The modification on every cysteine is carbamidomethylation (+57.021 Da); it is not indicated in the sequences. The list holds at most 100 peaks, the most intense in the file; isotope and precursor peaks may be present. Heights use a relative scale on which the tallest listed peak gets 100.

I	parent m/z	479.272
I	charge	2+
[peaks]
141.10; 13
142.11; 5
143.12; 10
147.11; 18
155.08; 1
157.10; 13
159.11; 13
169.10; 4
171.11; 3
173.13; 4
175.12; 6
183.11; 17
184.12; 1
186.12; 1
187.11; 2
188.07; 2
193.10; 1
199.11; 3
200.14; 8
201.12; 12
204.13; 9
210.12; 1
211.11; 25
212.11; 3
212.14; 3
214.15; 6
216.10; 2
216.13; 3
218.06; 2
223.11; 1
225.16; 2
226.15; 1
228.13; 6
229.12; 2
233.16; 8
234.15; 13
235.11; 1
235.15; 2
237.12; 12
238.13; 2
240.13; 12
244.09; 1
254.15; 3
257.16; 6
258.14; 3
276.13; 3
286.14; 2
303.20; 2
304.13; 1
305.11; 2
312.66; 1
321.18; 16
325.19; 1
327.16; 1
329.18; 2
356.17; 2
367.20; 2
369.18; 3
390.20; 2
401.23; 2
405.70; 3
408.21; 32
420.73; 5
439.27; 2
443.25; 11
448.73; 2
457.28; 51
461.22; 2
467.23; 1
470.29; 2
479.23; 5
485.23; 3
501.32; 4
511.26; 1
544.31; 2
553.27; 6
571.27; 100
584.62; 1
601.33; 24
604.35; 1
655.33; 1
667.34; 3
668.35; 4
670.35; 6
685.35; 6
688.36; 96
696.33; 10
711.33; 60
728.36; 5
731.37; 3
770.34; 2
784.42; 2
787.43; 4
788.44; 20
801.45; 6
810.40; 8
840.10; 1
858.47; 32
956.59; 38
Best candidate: VGISGSPGVGK
How sure: confident
Runners-up: n/a
Modified residues: none | Molecular formula: C41H72N12O14 | Calculated mass: 956.5291 Da | Intensity explained: 33% | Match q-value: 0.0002 | Source protein: Methylmalonic aciduria type A homolog, mitochondrial (mmaa-1, Q22111) | Position in protein: 127-137 | Order taken from the database: P7-G8
Ions assigned: [(147.11, "y1"), (157.10, "b2"), (186.12, "y2-H2O"), (187.11, "y2-NH3"), (204.13, "y2"), (240.13, "int(GIS-H2O)"), (254.15, "int(PGV)"), (258.14, "int(GIS)"), (303.20, "y3"), (401.23, "y9²⁺"), (420.73, "y10-H2O²⁺"), (457.28, "y5"), (544.31, "y6"), (601.33, "y7"), (670.35, "y8-H2O"), (688.36, "y8"), (784.42, "y9-NH3"), (801.45, "y9"), (858.47, "y10")]

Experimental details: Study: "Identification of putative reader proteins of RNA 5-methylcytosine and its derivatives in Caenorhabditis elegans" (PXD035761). The biological material was derived from Caenorhabditis elegans. Sample conditions: material: whole worm lysate, RNA bait pulldown; time: gravid adult; medium: NGM plates with E. coli HB101. The peptides come from proteins digested with trypsin. Note that the instrument was Q Exactive. Fragments with a clear isotope pattern were recalculated as singly charged ions.